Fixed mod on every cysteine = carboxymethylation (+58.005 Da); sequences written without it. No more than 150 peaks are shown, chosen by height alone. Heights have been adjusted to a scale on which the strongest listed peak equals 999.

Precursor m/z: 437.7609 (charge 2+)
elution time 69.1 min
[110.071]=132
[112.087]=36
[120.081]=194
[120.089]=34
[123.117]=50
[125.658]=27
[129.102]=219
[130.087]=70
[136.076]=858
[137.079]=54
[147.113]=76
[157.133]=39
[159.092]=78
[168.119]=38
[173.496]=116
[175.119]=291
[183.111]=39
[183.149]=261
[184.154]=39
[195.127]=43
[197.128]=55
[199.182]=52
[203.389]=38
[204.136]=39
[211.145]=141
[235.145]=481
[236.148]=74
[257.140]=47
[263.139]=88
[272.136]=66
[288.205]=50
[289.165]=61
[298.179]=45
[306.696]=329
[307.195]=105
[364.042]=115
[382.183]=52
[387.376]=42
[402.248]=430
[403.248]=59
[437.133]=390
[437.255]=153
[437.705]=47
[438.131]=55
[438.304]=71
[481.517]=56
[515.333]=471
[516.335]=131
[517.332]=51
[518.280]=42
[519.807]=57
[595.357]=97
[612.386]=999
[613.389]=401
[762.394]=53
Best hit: VYPLINR (confidence 99%)
Error: +0.0 ppm
Bond coverage: 5 of 6
Organism: Homo sapiens
Measured neutral mass: 873.507 Da
Residues whose order the peaks leave open: V1-Y2
Interpreted peaks: y(1) at 175.119, y(2) at 289.165, y(3) at 402.248, y(4) at 515.333, y(5) at 612.386, y(5)++ at 306.696, b(2) at 263.139, y(2)-NH3 at 272.136, y(5)-NH3 at 595.357, y(5)-NH3++ at 298.179, a(2) at 235.145, internal PL-CO at 183.149, internal PL at 211.145, R-NH3 immonium at 112.087, Y immonium at 136.076, Y immonium isotope at 137.079, internal PL-CO isotope at 184.154, a(2) isotope at 236.148, y(5)++ isotope at 307.195, y(3) isotope at 403.248, y(4) isotope at 516.335, y(5) isotope at 613.389

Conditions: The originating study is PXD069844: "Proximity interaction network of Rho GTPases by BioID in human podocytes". Organism(s): Homo sapiens. Conditions of this sample: material: immortalized podocytes, streptavidin pulldown; treatment: BioID bait Rac1; genotype: nucleotide-free mutant. Protein cleavage by trypsin. Spectra were acquired on Orbitrap Fusion.